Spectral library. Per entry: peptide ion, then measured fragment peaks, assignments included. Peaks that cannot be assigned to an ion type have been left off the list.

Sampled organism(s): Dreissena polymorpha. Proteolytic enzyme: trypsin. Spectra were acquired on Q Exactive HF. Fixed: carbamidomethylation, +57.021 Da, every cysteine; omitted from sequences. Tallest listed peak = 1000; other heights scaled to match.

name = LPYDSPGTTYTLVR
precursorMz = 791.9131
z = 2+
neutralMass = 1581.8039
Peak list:
	136.076 (Intensität 282) immonium Y
	167.082 (Intensität 28) internal SP-H2O
	175.119 (Intensität 199) y1
	183.149 (Intensität 267) a2
	185.092 (Intensität 30) internal SP
	185.165 (Intensität 23) internal LV-CO
	211.145 (Intensität 235) b2
	213.160 (Intensität 27) internal LV
	215.139 (Intensität 25) internal TL
	233.129 (Intensität 376) internal PY-CO
	261.124 (Intensität 170) internal PY
	279.099 (Intensität 78) internal YD
	357.178 (Intensität 34) internal PGTT
	376.151 (Intensität 382) internal PYD
	463.181 (Intensität 150) internal PYDS
	489.235 (Intensität 91) b4
	504.282 (Intensität 29) y9++
	504.785 (Intensität 29) y9++ isotope
	576.268 (Intensität 28) b5
	726.861 (Intensität 25) y13-NH3++
	735.371 (Intensität 96) y13++
	735.868 (Intensität 107) y13++ isotope
	752.432 (Intensität 32) y6
	853.479 (Intensität 67) y7
	910.502 (Intensität 180) y8
	989.538 (Intensität 23) y9-H2O
	1007.552 (Intensität 1000) y9
	1094.588 (Intensität 561) y10
	1191.593 (Intensität 25) y11-H2O
	1209.613 (Intensität 453) y11
	1372.680 (Intensität 382) y12
	1469.739 (Intensität 58) y13
Estimated probability: 99%